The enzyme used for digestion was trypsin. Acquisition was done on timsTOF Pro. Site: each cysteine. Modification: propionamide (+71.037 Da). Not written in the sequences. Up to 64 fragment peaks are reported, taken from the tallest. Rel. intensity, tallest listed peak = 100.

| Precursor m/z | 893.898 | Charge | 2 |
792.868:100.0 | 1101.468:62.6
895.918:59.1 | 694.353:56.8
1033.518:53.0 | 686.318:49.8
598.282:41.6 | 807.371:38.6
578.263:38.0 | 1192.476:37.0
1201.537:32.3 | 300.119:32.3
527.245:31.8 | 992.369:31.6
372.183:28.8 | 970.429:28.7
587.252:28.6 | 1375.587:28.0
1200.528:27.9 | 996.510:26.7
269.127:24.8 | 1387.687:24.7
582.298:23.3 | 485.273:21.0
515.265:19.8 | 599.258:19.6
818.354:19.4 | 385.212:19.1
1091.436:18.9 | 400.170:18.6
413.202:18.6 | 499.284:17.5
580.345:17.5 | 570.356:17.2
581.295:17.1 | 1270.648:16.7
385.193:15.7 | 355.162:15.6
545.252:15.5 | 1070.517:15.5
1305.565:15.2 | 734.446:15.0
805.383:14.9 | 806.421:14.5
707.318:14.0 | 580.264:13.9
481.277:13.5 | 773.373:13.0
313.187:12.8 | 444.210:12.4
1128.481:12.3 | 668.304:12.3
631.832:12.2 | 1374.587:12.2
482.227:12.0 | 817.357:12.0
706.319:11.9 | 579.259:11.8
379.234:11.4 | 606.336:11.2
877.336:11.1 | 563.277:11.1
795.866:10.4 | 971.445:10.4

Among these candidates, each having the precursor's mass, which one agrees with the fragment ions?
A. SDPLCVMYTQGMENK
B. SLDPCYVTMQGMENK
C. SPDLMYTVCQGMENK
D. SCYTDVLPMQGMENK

Option A: SDPLCVMYTQGMENK. The number of matched b and y ions is 13 for A, 6 for B, 6 for C and 2 for D.

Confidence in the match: firm, 99%
Assignments: 792.87: y13²⁺, 1101.47: y9, 686.32: b6, 807.37: y7, 578.26: y5, 1201.54: y10 M+1, 300.12: b3, 372.18: y3-H2O, 970.43: y8, 587.25: b5, 1200.53: y10, 413.20: b4, 385.19: int. PLC, 668.30: b6-H2O, 1374.59: y11, 817.36: b7, 706.32: y6